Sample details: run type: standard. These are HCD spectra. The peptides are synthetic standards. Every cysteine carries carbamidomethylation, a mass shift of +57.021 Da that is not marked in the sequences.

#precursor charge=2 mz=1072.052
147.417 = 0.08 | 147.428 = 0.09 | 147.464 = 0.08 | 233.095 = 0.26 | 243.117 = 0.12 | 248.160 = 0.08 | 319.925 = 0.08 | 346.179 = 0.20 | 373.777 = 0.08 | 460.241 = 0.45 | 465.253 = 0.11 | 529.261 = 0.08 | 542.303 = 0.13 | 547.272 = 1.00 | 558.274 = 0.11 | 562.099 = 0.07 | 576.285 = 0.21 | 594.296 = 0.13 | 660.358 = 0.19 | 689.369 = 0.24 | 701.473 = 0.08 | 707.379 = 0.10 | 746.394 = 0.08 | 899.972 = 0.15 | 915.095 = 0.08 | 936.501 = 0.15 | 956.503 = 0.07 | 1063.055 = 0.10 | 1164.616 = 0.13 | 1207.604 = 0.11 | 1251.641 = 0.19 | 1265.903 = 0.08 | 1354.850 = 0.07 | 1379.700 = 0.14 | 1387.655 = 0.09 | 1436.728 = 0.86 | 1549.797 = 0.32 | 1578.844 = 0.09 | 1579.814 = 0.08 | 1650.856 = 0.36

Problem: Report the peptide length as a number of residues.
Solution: 19 amino acid residues.

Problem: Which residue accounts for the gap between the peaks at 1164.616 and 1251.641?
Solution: Gap of 87.025 observed, consistent with residue mass 87.032 for serine (S).

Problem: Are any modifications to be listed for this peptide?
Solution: None.

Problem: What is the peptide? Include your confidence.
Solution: TMLFTIGQSEVYLISPDTK
Confidence: high, 99%

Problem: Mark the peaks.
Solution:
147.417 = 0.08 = unassigned | 147.428 = 0.09 = unassigned | 147.464 = 0.08 = unassigned | 233.095 = 0.26 = b2 | 243.117 = 0.12 = unassigned | 248.160 = 0.08 = y2 | 319.925 = 0.08 = unassigned | 346.179 = 0.20 = b3 | 373.777 = 0.08 = unassigned | 460.241 = 0.45 = y4 | 465.253 = 0.11 = unassigned | 529.261 = 0.08 = y5-H2O | 542.303 = 0.13 = unassigned | 547.272 = 1.00 = y5 | 558.274 = 0.11 = unassigned | 562.099 = 0.07 = unassigned | 576.285 = 0.21 = b5-H2O | 594.296 = 0.13 = b5 | 660.358 = 0.19 = y6 | 689.369 = 0.24 = b6-H2O | 701.473 = 0.08 = unassigned | 707.379 = 0.10 = b6 | 746.394 = 0.08 = b7-H2O | 899.972 = 0.15 = unassigned | 915.095 = 0.08 = unassigned | 936.501 = 0.15 = y8 | 956.503 = 0.07 = unassigned | 1063.055 = 0.10 = parent-H2O 2+ | 1164.616 = 0.13 = y10 | 1207.604 = 0.11 = b11 | 1251.641 = 0.19 = y11 | 1265.903 = 0.08 = unassigned | 1354.850 = 0.07 = unassigned | 1379.700 = 0.14 = y12 | 1387.655 = 0.09 = unassigned | 1436.728 = 0.86 = y13 | 1549.797 = 0.32 = y14 | 1578.844 = 0.09 = unassigned | 1579.814 = 0.08 = b14-NH3 | 1650.856 = 0.36 = y15